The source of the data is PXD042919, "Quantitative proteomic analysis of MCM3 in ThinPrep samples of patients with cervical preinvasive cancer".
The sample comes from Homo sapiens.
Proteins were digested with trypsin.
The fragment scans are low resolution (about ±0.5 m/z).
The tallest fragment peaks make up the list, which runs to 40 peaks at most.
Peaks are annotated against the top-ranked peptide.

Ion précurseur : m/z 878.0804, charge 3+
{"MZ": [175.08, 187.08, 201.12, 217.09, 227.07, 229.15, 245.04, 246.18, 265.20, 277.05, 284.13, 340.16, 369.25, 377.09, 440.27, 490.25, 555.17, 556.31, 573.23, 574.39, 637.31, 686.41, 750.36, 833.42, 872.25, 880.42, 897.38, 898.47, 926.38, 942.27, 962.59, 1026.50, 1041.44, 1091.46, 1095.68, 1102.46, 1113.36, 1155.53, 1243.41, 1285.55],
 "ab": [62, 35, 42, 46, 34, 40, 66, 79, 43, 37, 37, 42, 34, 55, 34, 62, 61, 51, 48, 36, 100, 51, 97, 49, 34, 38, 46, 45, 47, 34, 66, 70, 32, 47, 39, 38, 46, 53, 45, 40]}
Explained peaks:
| m/z | ion |
|---|---|
| 637.31 | y5 |
| 750.36 | y6 |
| 246.18 | y2 |
| 1026.50 | y8 |
| 245.04 | b2 |
| 175.08 | y1 |
| 490.25 | y4 |
| 377.09 | y3 |
| 1155.53 | y9 |
| 897.38 | y7 |
| 217.09 | a2 |
| 340.16 | b3-H2O |
| 880.42 | y14^2 or y7-NH3 |
| 942.27 | b16^2 |
| 227.07 | b2-H2O |
| 872.25 | precursor-H2O^3 |
Call: EDLDTNADKQLSFEEFIM(ox)LMAR [0.99]
Mods: oxidation on M18; Error: -0.1 ppm; Bonds covered: 10 of 21; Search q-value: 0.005; Protein's organism: Homo sapiens; Observed mass: 2631.219 Da; Termini: one end was not made by the enzyme